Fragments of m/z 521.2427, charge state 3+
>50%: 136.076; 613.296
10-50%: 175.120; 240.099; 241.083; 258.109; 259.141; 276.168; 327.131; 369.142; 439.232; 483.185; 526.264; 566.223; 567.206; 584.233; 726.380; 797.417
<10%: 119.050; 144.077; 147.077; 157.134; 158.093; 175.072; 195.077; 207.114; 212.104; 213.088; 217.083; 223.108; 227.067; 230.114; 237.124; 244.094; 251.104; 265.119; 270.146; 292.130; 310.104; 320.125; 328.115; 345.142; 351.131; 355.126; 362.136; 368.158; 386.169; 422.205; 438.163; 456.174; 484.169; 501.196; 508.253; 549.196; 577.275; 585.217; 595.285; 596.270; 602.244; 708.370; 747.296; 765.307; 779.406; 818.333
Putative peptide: QEQDTYALSSYTR
Match confidence: 99%
Elemental formula: C66H100N18O26
Calculated monoisotopic mass: 1560.7056 Da
Cleavages seen: 11 of 12
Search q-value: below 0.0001
Precursor neutral mass: 1560.706 Da
Explained peaks: 136.076 (Imm-Y), 147.077 (int. SS-CO), 158.093 (y1-NH3), 175.072 (int. SS), 175.120 (y1), 217.083 (int. DT), 223.108 (int. SY-CO), 230.114 (a2), 237.124 (int. TY-CO), 240.099 (b2-H2O), 241.083 (b2-NH3), 244.094 (int. QD), 251.104 (int. SY), 258.109 (b2), 259.141 (y2-NH3), 265.119 (int. TY), 276.168 (y2), 327.131 (int. QDT-H2O), 345.142 (int. QDT), 368.158 (b3-H2O), 369.142 (b3-NH3), 386.169 (b3), 422.205 (y3-NH3), 439.232 (y3), 483.185 (b4-H2O), 484.169 (b4-NH3), 501.196 (b4), 508.253 (y4-H2O), 526.264 (y4), 584.233 (b5-H2O), 585.217 (b5-NH3), 595.285 (y5-H2O), 596.270 (y5-NH3), 602.244 (b5), 613.296 (y5), 708.370 (y6-H2O), 726.380 (y6), 747.296 (b6-H2O), 765.307 (b6), 779.406 (y7-H2O), 797.417 (y7), 818.333 (b7-H2O)

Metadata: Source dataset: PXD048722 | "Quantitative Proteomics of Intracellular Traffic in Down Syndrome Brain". Sample from Mus musculus. Proteins were proteolysed with trypsin. The mass spectrometer used for acquisition was Orbitrap Fusion.